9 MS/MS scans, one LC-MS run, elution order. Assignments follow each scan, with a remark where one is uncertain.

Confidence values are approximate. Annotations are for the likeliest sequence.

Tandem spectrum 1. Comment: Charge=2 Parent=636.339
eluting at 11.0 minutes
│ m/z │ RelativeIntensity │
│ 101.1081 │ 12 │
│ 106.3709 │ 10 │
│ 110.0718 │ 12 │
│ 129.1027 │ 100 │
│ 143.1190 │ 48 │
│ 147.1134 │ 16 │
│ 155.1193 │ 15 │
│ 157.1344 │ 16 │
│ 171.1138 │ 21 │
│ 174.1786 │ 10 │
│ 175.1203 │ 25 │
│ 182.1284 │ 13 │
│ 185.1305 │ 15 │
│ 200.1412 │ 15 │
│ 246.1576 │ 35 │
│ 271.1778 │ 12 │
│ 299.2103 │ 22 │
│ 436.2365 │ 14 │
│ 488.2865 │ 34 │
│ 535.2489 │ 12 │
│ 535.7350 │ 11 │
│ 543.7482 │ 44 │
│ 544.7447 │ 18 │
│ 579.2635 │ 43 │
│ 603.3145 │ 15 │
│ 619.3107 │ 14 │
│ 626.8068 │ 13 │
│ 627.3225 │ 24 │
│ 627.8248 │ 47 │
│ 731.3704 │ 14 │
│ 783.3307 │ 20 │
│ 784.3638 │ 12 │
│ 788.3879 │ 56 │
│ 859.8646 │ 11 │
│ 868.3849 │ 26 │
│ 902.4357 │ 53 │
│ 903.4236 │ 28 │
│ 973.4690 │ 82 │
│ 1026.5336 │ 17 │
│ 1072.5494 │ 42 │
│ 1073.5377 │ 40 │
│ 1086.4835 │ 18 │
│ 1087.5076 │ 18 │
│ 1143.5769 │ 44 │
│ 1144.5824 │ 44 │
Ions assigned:
101.11 a1
143.12 int. AV-28
171.11 int. AV
175.12 y1
182.13 b2-18
200.14 b2
246.16 y2
299.21 b3
488.29 y4
603.31 y5
627.82 prec-17^2
731.37 y6
788.39 y7
902.44 y8
973.47 y9
1026.53 b10
1072.55 y10
1143.58 y11
1144.58 y11 M+1
Possible sequences: {"KAVANGQDIEAR": "high"}
Calculated monoisotopic mass: 1270.6630 Da
Intensity explained: 53%

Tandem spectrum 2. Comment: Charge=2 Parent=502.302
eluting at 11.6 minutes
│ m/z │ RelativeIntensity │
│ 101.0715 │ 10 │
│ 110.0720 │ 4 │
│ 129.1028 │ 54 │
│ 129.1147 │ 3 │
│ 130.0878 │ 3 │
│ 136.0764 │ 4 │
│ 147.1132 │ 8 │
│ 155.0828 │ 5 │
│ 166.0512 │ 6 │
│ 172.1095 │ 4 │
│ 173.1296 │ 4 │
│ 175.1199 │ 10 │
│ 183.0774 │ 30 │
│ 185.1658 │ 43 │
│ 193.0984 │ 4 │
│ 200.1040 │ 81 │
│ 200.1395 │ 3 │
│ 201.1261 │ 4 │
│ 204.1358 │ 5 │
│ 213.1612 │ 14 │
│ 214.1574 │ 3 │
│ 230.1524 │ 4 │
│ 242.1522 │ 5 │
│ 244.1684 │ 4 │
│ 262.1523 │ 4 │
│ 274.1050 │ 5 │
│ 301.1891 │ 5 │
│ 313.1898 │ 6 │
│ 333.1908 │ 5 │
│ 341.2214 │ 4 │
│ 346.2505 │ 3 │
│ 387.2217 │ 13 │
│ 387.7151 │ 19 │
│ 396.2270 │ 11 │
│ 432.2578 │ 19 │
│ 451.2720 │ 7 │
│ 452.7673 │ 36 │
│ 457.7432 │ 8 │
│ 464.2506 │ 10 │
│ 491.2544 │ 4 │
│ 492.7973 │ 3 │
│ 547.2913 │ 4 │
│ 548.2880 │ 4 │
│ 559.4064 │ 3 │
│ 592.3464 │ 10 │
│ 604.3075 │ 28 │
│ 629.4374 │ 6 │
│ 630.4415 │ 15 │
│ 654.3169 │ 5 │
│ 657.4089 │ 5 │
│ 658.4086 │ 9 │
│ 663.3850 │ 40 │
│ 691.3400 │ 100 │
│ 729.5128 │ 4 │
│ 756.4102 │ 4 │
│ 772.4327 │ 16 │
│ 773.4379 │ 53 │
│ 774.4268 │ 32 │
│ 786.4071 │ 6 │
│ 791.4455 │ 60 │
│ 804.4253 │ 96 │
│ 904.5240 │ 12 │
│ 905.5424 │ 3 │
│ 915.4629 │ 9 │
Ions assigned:
101.07 immonium Q
129.10 y1-18
130.09 y1-17
136.08 immonium Y
147.11 y1
185.17 a2
213.16 b2
244.17 y2
301.19 y3
341.22 b3
387.72 y7-17^2
396.23 y7^2
452.77 y8^2
464.25 y4
592.35 y5
663.39 y6
774.43 y7-17
791.45 y7
904.52 y8
Possible sequences: {"VLQAKYGPK": "high"}
Calculated monoisotopic mass: 1002.5862 Da
Intensity explained: 38%
Another precursor seems to contribute: AQISGDVASR, charge 2, m/z 502.27; its peaks: y1 175.12, b2 200.10, y2 262.15, b3 313.19, y3 333.19, y4 432.26, y6 604.31, y7 691.34, y8 804.43

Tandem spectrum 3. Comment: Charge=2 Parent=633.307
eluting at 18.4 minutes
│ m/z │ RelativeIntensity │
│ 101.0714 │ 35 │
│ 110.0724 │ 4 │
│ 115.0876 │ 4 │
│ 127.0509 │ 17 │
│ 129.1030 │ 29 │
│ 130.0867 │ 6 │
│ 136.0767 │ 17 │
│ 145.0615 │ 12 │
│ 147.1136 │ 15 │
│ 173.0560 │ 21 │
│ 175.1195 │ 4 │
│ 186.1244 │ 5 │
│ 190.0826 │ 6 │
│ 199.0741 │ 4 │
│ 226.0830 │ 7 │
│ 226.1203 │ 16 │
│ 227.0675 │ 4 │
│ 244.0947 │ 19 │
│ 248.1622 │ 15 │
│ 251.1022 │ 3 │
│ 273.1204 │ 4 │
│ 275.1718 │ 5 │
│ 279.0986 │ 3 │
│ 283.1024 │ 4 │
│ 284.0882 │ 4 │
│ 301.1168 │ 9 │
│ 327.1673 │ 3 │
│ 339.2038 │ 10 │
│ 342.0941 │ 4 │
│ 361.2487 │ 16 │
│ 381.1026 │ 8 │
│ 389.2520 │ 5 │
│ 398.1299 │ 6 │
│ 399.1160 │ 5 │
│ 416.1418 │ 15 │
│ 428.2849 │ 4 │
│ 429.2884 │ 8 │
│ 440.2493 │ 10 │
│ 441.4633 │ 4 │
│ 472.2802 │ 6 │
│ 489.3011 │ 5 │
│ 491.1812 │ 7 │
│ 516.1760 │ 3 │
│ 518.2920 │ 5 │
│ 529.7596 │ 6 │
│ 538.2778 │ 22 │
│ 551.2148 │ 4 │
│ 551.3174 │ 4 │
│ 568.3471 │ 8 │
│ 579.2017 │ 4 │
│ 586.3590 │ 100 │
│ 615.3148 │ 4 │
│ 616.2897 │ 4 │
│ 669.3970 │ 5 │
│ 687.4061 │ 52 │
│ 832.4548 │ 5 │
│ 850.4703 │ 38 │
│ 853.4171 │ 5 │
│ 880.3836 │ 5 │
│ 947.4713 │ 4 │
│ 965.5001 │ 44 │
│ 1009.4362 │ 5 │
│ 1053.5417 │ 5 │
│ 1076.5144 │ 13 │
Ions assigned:
101.07 immonium Q
129.10 y1-18
130.09 y1-17
136.08 immonium Y
145.06 a2
147.11 y1
173.06 b2
226.12 int. PQ
244.09 int. DQ
248.16 y2
251.10 int. DY-28
273.12 a3
279.10 int. DY
283.10 b3-18
284.09 b3-17
301.12 b3
327.17 int. TPQ
339.20 int. PQL
361.25 y3
398.13 b4-18
399.12 b4-17
416.14 b4
440.25 int. TPQL
472.28 y4-17
489.30 y4
538.28 y9-18^2
551.21 a5
568.35 y5-18
579.20 b5
586.36 y5
669.40 y6-18
687.41 y6
832.45 y7-18
850.47 y7
965.50 y8
1076.51 y9-17
Possible sequences: {"GDQDYTPQLTK": "high"}
Calculated monoisotopic mass: 1264.5935 Da
Intensity explained: 80%

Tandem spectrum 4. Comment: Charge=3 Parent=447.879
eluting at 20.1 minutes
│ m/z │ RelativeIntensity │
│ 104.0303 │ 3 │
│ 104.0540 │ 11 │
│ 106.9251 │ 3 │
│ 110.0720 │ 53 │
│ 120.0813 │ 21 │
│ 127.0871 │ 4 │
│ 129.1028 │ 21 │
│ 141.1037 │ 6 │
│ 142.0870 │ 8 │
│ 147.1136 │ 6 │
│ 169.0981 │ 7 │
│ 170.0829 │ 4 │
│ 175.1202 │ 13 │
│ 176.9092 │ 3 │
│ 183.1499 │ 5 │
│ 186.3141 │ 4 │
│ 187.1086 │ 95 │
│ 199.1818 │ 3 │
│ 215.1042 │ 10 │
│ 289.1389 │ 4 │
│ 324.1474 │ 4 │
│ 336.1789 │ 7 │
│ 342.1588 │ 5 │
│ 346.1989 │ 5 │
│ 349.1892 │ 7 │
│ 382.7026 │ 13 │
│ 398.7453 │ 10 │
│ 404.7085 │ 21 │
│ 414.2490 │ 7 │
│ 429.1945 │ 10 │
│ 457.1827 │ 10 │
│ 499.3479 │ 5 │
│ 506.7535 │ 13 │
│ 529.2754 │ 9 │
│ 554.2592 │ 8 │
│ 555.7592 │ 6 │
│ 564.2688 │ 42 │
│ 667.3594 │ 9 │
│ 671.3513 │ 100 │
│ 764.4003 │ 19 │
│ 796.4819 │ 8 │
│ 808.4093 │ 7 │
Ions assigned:
110.07 immonium H
120.08 immonium F
175.12 y1
187.11 a2
215.10 b2
336.18 y6^2
342.16 int. GFH
404.71 y7^2
457.18 int. DGFH
506.75 y9^2
555.76 y10-17^2
564.27 y10^2
671.35 y6
808.41 y7
Possible sequences: {"DVDGFHPENVGR": "fairly high"}
Calculated monoisotopic mass: 1340.6109 Da
Intensity explained: 66%

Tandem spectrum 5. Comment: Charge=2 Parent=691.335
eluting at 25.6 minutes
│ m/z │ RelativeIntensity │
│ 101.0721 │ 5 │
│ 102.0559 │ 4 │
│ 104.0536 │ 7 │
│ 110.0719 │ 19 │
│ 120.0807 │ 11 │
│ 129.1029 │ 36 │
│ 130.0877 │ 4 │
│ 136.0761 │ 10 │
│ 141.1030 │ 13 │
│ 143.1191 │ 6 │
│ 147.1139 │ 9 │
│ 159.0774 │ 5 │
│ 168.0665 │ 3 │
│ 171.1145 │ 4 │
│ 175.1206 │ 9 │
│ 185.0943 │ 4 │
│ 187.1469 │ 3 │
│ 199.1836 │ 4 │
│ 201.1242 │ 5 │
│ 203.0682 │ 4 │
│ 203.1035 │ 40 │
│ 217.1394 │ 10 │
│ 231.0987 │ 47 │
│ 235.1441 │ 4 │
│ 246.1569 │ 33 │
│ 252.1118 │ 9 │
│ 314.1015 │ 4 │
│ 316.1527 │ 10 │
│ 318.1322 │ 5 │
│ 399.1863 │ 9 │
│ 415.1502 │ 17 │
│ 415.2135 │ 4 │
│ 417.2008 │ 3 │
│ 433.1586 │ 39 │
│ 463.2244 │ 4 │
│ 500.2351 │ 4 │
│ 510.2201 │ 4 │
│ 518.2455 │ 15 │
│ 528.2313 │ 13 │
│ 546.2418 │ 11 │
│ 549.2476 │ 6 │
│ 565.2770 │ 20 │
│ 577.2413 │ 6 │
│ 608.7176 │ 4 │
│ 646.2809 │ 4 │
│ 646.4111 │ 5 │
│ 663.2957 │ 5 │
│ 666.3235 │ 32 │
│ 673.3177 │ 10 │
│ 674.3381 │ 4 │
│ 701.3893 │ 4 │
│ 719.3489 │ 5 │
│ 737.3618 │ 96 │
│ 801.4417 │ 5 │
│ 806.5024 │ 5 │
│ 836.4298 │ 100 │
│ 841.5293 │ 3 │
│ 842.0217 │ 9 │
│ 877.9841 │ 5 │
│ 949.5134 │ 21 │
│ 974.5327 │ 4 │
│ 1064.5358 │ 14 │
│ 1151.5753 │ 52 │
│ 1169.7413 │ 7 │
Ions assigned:
102.06 immonium E
120.08 immonium F
143.12 int. VA-28
159.08 int. TG
171.11 int. VA
175.12 y1
203.07 int. SD
203.10 a2
231.10 b2
246.16 y2
316.15 int. SDI
318.13 b3
415.15 b4-18
433.16 b4
518.25 a5
528.23 b5-18
546.24 b5
565.28 y5
666.32 y6
719.35 y7-18
737.36 y7
836.43 y8
949.51 y9
1064.54 y10
1151.58 y11
Possible sequences: {"TESDIVATGFDAR": "high"}
Calculated monoisotopic mass: 1380.6521 Da
Intensity explained: 70%

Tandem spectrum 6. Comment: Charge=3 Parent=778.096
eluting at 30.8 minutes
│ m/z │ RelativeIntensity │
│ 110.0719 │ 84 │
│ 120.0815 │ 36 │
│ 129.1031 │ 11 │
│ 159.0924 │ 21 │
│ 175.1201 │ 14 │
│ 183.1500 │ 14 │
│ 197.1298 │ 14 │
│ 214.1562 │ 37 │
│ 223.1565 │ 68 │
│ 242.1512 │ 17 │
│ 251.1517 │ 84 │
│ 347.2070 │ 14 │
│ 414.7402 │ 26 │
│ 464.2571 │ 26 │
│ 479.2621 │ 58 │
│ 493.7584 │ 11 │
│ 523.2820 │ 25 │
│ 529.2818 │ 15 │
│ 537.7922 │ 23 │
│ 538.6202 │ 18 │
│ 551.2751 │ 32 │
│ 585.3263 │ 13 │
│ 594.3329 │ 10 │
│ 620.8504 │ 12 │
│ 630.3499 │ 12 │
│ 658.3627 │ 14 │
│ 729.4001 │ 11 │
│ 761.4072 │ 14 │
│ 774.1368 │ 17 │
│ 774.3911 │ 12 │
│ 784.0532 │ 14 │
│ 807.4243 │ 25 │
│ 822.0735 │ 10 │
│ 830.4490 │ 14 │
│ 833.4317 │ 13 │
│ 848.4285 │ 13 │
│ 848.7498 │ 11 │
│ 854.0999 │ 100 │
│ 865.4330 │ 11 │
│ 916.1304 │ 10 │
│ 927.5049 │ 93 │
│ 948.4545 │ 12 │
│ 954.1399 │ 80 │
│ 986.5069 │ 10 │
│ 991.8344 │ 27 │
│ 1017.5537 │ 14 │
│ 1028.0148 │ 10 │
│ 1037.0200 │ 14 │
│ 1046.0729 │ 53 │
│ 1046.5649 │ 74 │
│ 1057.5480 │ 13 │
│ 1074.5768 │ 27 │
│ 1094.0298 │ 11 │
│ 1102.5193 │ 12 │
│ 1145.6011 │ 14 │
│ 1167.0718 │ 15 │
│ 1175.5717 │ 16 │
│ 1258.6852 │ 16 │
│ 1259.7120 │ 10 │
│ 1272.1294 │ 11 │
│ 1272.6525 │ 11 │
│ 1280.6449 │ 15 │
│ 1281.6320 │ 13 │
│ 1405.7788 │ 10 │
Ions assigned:
120.08 immonium F
175.12 y1
214.16 a2
242.15 b2
464.26 y9^2
493.76 b9-17^2
529.28 b10-17^2
537.79 b10^2
585.33 b11-18^2
594.33 b11^2
620.85 b12-18^2
658.36 y6
729.40 y7
830.45 y8
927.50 y9
986.51 b9-17
1046.07 y20^2
1057.55 b10-17
1074.58 b10
1145.60 y11
1258.69 b12
1405.78 b13
Possible sequences: {"QLPDRPPQAALAFPTALNGAQR": "fairly high"}
Calculated monoisotopic mass: 2331.2448 Da
Intensity explained: 31%

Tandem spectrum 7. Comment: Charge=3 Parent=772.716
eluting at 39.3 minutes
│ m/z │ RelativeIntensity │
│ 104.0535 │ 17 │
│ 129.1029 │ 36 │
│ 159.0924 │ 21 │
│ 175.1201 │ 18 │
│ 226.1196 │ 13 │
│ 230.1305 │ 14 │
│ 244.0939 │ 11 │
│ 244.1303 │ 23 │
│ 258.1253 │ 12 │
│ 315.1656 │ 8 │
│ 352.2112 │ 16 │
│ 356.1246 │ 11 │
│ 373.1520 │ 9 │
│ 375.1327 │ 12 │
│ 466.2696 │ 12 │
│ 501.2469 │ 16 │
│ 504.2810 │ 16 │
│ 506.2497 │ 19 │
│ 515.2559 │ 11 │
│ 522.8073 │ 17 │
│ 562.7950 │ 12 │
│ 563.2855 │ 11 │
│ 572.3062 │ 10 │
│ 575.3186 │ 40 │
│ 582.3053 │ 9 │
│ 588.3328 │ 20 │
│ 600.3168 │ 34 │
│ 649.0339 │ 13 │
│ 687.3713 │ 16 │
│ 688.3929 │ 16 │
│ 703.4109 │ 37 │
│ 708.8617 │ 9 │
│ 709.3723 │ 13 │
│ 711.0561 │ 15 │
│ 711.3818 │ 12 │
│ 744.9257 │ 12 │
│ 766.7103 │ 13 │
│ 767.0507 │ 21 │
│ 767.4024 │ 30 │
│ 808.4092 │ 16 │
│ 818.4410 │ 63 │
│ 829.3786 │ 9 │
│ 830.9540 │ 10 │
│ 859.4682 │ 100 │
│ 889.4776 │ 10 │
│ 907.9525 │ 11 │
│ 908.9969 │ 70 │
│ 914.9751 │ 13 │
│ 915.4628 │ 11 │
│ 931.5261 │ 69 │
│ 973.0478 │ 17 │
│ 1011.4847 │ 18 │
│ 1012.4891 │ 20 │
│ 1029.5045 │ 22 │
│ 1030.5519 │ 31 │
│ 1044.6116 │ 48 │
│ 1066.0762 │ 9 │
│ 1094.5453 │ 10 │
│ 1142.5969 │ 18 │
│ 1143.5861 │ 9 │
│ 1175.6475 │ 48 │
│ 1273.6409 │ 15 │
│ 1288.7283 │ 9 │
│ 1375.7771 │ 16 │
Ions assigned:
104.05 immonium M
129.10 y1-18
244.09 b2
375.13 b3
506.25 y4-18
563.29 y9^2
766.71 prec-18^3
767.05 prec-17^3
808.41 y13^2
914.98 y15^2
1011.48 b17-17^2
1012.49 y8
1094.55 y18^2
Possible sequences: {"QDMLNVYDVLLHDHVVM(+15.99)MK": "low", "QDMLNVYDVLLHDHVVMM(+15.99)K": "very low"}
Another precursor seems to contribute: WADKVGGDISIMLLDKASLER, charge 3, m/z 773.08; its peaks: y1 175.12, b2 258.13, b3 373.15, b4 501.25, y4 504.28, y5 575.32, b5 600.32, y6 703.41, y7 818.44, y8 931.53, b10 1029.50, y9 1044.61, b11 1142.60, b12 1273.64, y12 1375.78

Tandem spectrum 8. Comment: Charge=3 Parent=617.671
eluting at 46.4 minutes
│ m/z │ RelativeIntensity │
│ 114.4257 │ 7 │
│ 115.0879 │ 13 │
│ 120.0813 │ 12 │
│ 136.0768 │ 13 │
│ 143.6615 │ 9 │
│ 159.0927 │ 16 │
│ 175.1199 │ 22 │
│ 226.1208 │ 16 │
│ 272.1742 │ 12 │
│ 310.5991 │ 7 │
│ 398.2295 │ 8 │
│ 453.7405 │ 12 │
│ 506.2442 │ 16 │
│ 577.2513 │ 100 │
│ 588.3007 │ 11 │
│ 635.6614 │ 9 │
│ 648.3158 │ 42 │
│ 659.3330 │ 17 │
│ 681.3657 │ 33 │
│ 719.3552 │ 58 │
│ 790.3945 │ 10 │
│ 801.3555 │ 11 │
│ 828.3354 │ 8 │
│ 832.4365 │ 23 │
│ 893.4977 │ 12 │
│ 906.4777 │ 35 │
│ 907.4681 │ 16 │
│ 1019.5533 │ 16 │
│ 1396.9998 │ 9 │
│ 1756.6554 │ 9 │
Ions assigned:
120.08 immonium F
136.08 immonium Y
175.12 y1
226.12 int. PQ
453.74 b7^2
506.24 y4
648.32 y6
681.37 b5
719.36 y7
832.44 y8
906.48 b7
1019.55 b8
Possible sequences: {"KEFYLPQLLAAAEAMR": "fairly high"}
Calculated monoisotopic mass: 1849.9760 Da
Intensity explained: 51%

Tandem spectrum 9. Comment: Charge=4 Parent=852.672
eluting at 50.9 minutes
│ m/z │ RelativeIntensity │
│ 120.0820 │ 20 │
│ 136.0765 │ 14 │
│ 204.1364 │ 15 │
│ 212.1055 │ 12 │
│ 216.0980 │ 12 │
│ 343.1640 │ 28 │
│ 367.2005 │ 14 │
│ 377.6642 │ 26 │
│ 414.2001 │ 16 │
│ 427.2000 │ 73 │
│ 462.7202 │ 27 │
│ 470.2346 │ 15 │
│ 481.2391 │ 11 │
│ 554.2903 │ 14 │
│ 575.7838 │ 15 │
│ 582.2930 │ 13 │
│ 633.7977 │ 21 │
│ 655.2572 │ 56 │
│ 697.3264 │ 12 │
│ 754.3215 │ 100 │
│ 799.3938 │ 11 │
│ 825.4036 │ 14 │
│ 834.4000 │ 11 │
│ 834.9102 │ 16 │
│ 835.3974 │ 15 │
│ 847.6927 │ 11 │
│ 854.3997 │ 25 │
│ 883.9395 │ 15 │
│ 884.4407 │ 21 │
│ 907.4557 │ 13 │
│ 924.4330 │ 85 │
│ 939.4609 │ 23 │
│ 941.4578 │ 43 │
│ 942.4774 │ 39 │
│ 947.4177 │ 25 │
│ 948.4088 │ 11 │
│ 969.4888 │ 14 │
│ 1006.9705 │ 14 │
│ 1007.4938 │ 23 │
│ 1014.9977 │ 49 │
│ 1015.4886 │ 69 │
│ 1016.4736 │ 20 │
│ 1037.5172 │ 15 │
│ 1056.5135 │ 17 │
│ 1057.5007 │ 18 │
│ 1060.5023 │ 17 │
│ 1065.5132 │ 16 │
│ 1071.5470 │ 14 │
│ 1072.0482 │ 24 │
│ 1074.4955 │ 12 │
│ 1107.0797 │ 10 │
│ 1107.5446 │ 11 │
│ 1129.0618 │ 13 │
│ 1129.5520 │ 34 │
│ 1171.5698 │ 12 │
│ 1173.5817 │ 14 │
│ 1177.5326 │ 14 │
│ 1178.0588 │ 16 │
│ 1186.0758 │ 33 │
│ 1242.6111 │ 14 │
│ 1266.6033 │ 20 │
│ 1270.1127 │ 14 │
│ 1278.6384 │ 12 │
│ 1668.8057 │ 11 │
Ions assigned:
120.08 immonium F
136.08 immonium Y
204.14 y2
216.10 int. TN
343.16 int. IND
367.20 y3
377.66 b7^2
414.20 int. AIND
427.20 b8^2
462.72 b9^2
481.24 y4
582.29 y5
633.80 b12^2
655.26 b6
697.33 y6
754.32 b7
825.40 y15-18^2
834.40 y15^2
883.94 y16^2
884.44 y16^2 M+1
924.43 b9
941.46 y17^2
947.42 y8
1015.00 y18^2
1037.52 b10
1060.50 y9
1071.55 y19^2
1072.05 y19^2 M+1
1129.06 y20^2
1173.58 y10
1186.08 y21^2
1242.61 y22^2
1266.60 b12
Possible sequences: {"HAEAMDVVAINDLFDVATNAHLLSYDTNYGK": "fairly high"}
Calculated monoisotopic mass: 3406.6140 Da
Intensity explained: 61%

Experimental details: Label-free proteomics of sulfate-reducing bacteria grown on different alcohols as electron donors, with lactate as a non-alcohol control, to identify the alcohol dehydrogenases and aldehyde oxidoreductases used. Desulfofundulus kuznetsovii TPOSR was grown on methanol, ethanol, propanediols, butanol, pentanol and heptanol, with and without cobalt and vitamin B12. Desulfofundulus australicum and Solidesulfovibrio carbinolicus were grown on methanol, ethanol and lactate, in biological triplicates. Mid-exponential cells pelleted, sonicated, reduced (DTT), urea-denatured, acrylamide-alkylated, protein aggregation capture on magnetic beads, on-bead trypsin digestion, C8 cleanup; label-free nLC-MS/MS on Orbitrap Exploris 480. The proteins were cleaved with trypsin. How were the spectra acquired? On Orbitrap Exploris 480, using HCD.